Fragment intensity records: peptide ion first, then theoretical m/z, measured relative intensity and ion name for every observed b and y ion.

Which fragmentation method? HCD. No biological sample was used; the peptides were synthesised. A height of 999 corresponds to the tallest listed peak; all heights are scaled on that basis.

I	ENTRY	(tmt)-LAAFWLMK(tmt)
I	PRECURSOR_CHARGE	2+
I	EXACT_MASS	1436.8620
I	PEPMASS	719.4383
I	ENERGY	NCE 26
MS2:
343.254 : 999 <b1>
376.276 : 699 <y1>
414.291 : 739 <b2>
485.328 : 929 <b3>
507.316 : 719 <y2>
620.400 : 599 <y3>
632.397 : 869 <b4>
806.480 : 779 <y4>
818.476 : 490 <b5>
931.560 : 509 <b6>
953.548 : 579 <y5>
1024.585 : 450 <y6>
1062.601 : 310 <b7>
1095.622 : 699 <y7>

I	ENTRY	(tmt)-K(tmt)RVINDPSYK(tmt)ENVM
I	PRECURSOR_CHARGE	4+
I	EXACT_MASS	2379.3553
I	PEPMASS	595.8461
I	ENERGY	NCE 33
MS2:
150.058 : 160 <y1>
249.127 : 70 <y2>
294.218 : 10 <b1²⁺>
357.246 : 10 <b5³⁺>
363.170 : 20 <y3>
372.268 : 20 <b2²⁺>
395.589 : 999 <b6³⁺>
427.940 : 80 <b7³⁺>
456.950 : 170 <b8³⁺>
511.305 : 40 <b9³⁺>
535.366 : 40 <b5²⁺>
592.879 : 869 <b6²⁺>
630.391 : 300 <b10³⁺>
641.406 : 10 <b7²⁺>
673.405 : 340 <b11³⁺>
684.922 : 170 <b8²⁺>
711.419 : 699 <b12³⁺>
744.442 : 100 <b13³⁺>
766.453 : 30 <b9²⁺>
849.470 : 40 <y5>
1012.534 : 20 <y6>
1196.618 : 30 <y8>

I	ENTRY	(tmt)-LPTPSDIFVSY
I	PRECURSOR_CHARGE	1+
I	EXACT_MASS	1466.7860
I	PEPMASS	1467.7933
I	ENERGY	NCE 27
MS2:
343.254 : 300 <b1>
440.307 : 20 <b2>
541.355 : 340 <b3>
725.440 : 80 <b5>
840.466 : 999 <b6>
927.446 : 230 <y8>
953.551 : 440 <b7>
1028.494 : 10 <y9>
1100.619 : 559 <b8>
1125.546 : 869 <y10>
1199.687 : 929 <b9>
1286.719 : 390 <b10>

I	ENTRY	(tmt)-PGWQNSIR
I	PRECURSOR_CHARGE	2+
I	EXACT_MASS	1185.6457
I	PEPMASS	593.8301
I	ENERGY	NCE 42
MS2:
175.119 : 999 <y1>
288.203 : 190 <y2>
327.223 : 20 <b1>
375.235 : 150 <y3>
384.244 : 360 <b2>
489.278 : 150 <y4>
570.324 : 519 <b3>
617.337 : 120 <y5>
698.382 : 420 <b4>
803.416 : 90 <y6>
812.425 : 300 <b5>
860.437 : 190 <y7>
899.457 : 250 <b6>

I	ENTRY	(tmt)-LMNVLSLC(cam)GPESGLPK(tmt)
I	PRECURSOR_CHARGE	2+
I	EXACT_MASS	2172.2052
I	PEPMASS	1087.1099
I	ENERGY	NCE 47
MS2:
343.254 : 689 <b1>
376.276 : 260 <y1>
473.328 : 859 <y2>
474.295 : 450 <b2>
586.413 : 20 <y3>
588.338 : 999 <b3>
643.434 : 30 <y4>
687.406 : 360 <b4>
730.466 : 20 <y5>
800.490 : 180 <b5>
859.509 : 30 <y6>
887.522 : 100 <b6>
1000.606 : 10 <b7>

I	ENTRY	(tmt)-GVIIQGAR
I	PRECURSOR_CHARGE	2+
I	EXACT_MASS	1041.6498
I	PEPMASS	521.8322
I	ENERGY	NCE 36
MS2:
175.119 : 649 <y1>
246.156 : 30 <y2>
287.192 : 160 <b1>
303.178 : 90 <y3>
386.260 : 450 <b2>
431.236 : 90 <y4>
499.344 : 999 <b3>
544.320 : 150 <y5>
612.428 : 639 <b4>
657.404 : 240 <y6>
740.487 : 270 <b5>
756.473 : 110 <y7>
797.508 : 300 <b6>
868.545 : 190 <b7>

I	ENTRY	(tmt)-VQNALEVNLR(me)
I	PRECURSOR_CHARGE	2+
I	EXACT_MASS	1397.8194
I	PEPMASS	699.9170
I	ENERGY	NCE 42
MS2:
189.135 : 999 <y1>
302.219 : 120 <y2>
322.690 : 80 <y5²⁺>
329.239 : 470 <b1>
379.232 : 30 <y6²⁺>
416.262 : 50 <y3>
457.297 : 250 <b2>
515.330 : 150 <y4>
571.340 : 310 <b3>
642.377 : 310 <b4>
644.373 : 330 <y5>
755.461 : 140 <b5>
757.457 : 240 <y6>
828.494 : 30 <y7>
884.504 : 140 <b6>
983.572 : 20 <b7>
1070.595 : 20 <y9>

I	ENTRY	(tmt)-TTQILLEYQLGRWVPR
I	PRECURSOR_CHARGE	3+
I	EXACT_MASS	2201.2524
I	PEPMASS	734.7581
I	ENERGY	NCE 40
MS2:
175.119 : 522 <y1>
272.172 : 422 <y2>
331.218 : 166 <b1>
357.214 : 22 <y5²⁺>
371.240 : 111 <y3>
432.266 : 178 <b2>
442.267 : 33 <y7²⁺>
557.319 : 200 <y4>
560.324 : 943 <b3>
587.828 : 333 <y9²⁺>
652.349 : 44 <y10²⁺>
673.408 : 999 <b4>
708.891 : 55 <y11²⁺>
713.421 : 22 <y5>
765.433 : 133 <y12²⁺>
770.442 : 67 <y6>
786.492 : 677 <b5>
821.975 : 78 <y13²⁺>
823.477 : 289 <b12²⁺>
883.526 : 44 <y7>
886.004 : 55 <y14²⁺>
899.576 : 244 <b6>
916.517 : 111 <b13²⁺>
936.528 : 144 <y15²⁺>
966.051 : 67 <b14²⁺>
1011.585 : 55 <y8>
1028.619 : 322 <b7>
1174.648 : 89 <y9>
1191.682 : 55 <b8>
1303.691 : 55 <y10>
1416.775 : 44 <y11>
1529.859 : 33 <y12>

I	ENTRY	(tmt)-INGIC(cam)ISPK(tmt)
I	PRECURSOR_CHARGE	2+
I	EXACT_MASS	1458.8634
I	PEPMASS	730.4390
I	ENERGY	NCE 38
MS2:
343.254 : 370 <b1>
376.276 : 230 <y1>
457.297 : 210 <b2>
473.328 : 999 <y2>
514.319 : 300 <b3>
560.361 : 430 <y3>
627.403 : 270 <b4>
673.445 : 110 <y4>
787.433 : 330 <b5>
833.475 : 190 <y5>
900.517 : 150 <b6>
946.559 : 30 <y6>
987.549 : 170 <b7>
1003.581 : 60 <y7>
1117.624 : 110 <y8>

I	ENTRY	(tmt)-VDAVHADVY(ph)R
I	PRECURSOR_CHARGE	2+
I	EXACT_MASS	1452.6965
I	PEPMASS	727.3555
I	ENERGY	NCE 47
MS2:
175.119 : 769 <y1>
329.239 : 190 <b1>
376.219 : 160 <b5²⁺>
411.737 : 20 <b6²⁺>
418.149 : 130 <y2>
444.266 : 999 <b2>
469.251 : 270 <b7²⁺>
515.303 : 749 <b3>
517.217 : 579 <y3>
614.371 : 669 <b4>
632.244 : 110 <y4>
703.281 : 130 <y5>
751.430 : 60 <b5>
840.340 : 60 <y6>
937.494 : 60 <b7>
1010.445 : 100 <y8>
1125.472 : 20 <y9>

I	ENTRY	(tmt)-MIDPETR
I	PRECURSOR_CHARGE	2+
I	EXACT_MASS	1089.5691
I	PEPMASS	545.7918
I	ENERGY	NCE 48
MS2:
175.119 : 559 <y1>
276.167 : 999 <y2>
361.211 : 629 <b1>
405.209 : 30 <y3>
474.295 : 210 <b2>
502.262 : 929 <y4>
589.322 : 629 <b3>
686.374 : 30 <b4>
815.417 : 10 <b5>

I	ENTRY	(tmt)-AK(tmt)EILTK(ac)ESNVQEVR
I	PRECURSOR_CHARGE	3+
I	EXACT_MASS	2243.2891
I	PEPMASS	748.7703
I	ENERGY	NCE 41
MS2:
175.119 : 569 <y1>
274.187 : 250 <y2>
301.207 : 130 <b1>
329.736 : 70 <b2²⁺>
394.258 : 999 <b3²⁺>
403.230 : 70 <y3>
450.800 : 410 <b4²⁺>
507.342 : 230 <b5²⁺>
531.289 : 100 <y4>
557.865 : 170 <b6²⁺>
642.918 : 70 <b7²⁺>
707.440 : 100 <b8²⁺>
744.400 : 30 <y6>
750.956 : 40 <b9²⁺>
787.508 : 150 <b3>
807.977 : 40 <b10²⁺>
831.432 : 190 <y7>
900.592 : 60 <b4>
960.474 : 90 <y8>
1013.676 : 70 <b5>
1114.724 : 30 <b6>
1130.580 : 60 <y9>
1231.628 : 80 <y10>
1344.712 : 50 <y11>